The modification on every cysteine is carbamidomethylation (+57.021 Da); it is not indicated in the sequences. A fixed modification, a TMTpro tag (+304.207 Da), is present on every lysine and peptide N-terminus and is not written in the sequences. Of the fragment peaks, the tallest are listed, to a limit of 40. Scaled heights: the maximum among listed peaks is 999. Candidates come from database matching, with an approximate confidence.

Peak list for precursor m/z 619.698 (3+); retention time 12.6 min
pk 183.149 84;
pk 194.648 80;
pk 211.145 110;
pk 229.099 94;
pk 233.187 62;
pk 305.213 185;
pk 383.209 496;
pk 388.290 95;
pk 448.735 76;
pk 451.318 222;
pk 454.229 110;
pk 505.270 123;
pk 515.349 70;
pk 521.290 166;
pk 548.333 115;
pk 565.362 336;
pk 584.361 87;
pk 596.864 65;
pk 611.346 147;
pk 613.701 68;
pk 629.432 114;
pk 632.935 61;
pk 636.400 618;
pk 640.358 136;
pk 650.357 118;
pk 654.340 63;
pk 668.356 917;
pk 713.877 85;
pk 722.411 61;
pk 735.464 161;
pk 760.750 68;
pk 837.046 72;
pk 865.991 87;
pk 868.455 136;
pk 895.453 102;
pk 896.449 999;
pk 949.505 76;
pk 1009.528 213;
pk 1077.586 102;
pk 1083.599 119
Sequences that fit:
1. ESFPMILVANK, 99%
Modified residues: only the fixed ones
Chemical formula: C73[13C]14H143N15[15N]4O22S
Calculated mass: 1856.0727 Da
From protein: Ras-related protein M-Ras (MRAS, O14807)
Ion assignments:
- 229.099: internal PM
- 305.213: cleaved tag
- 451.318: y1+
- 521.290: b2+
- 548.333: y2-NH3+
- 565.362: y2+
- 613.701: parent-H2O+++
- 636.400: y3+
- 640.358: a3+
- 668.356: b3+
- 735.464: y4+
- 868.455: a5+
- 896.449: b5+
- 1009.528: b6+

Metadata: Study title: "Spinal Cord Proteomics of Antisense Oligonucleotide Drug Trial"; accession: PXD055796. Source organism: Homo sapiens. Experimental condition: run type: fraction series; material: spinal cord tissue; extract: high-pH reversed-phase peptide fraction; fraction: 25. Digested with trypsin. Acquisition: HCD on Orbitrap Astral.